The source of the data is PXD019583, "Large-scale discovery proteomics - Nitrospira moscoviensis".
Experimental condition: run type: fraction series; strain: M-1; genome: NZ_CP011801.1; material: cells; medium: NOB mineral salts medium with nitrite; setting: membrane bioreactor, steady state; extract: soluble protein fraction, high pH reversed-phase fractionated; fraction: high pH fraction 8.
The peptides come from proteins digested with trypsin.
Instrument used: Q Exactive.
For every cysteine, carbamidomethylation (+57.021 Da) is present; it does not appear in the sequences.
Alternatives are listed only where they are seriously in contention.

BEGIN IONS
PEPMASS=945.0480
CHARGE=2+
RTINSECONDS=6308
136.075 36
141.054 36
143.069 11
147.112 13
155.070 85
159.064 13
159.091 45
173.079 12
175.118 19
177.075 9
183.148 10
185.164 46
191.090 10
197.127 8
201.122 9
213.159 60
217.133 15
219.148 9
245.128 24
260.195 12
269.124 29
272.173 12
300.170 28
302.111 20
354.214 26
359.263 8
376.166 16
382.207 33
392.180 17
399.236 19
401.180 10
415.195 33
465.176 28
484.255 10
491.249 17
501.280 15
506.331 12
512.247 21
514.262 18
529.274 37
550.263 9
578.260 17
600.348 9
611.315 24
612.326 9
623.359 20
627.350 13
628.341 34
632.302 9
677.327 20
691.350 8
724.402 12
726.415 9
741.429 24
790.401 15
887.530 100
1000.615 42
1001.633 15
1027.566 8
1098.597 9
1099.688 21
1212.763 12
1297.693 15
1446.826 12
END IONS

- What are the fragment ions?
  136.08 immonium Y; 147.11 y1; 159.09 immonium W; 185.16 a2; 213.16 b2; 260.20 y2; 269.12 internal-PGN; 359.26 y3; 382.21 internal-IPGN; 392.18 internal-LYD; 399.24 internal-WLV; 415.20 internal-DWL; 465.18 internal-YDW; 491.25 b4; 506.33 y4; 514.26 internal-DWLV; 529.27 internal-PGNLF; 578.26 internal-LYDW; 628.34 internal-PGNLFV; 677.33 b5; 790.40 b6; 887.53 y8; 1000.62 y9; 1099.69 y10; 1212.76 y11

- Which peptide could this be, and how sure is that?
  VLYDWLVIPGNLFVLK - 99%

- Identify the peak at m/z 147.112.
  The signal at m/z 147.112 corresponds to y1, namely the last residue (K), charge 1+.

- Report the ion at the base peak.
  The peak at m/z 887.530 is the ion y8, which here means the last 8 residues (PGNLFVLK), charge 1+.

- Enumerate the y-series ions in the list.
  y1, y2, y3, y4, y8, y9, y10 and y11.